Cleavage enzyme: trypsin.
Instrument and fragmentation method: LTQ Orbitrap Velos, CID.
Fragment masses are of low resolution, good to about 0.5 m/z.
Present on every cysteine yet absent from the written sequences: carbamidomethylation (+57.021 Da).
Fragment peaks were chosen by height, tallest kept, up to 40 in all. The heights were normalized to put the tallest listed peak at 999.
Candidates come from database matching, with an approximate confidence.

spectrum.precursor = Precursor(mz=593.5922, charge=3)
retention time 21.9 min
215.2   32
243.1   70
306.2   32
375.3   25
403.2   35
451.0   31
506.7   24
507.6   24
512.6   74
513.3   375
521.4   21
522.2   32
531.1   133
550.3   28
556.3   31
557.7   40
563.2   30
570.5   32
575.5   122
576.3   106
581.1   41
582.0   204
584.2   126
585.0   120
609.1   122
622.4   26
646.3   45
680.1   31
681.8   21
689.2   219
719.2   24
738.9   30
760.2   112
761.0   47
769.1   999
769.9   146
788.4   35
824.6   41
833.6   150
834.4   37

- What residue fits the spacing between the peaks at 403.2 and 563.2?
  Spacing 160.0 -> cysteine (C) with carbamidomethylation, residue mass 160.0.

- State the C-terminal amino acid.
  Arginine [R].

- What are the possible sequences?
  IECCGVCSSDVHTVR (0.99)

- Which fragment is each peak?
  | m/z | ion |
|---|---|
| 215.2 | a2 |
| 243.1 | b2 |
| 403.2 | b3 |
| 451.0 | y8++ |
| 513.3 | y13+++ |
| 531.1 | y9++ |
| 563.2 | b4 |
| 609.1 | y11++ |
| 689.2 | y12++ |
| 760.2 | y13-H2O++ or y13-NH3++ |
| 769.1 | y13++ |
| 833.6 | y14++ |

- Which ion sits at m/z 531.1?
  m/z 531.1, ion y9++, the last 9 residues (CSSDVHTVR), charge 2+.

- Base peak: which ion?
  Ion y13++ is the peak at m/z 769.1: the last 13 residues (CCGVCSSDVHTVR), charge 2+.

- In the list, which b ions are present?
  b2, b3 and b4.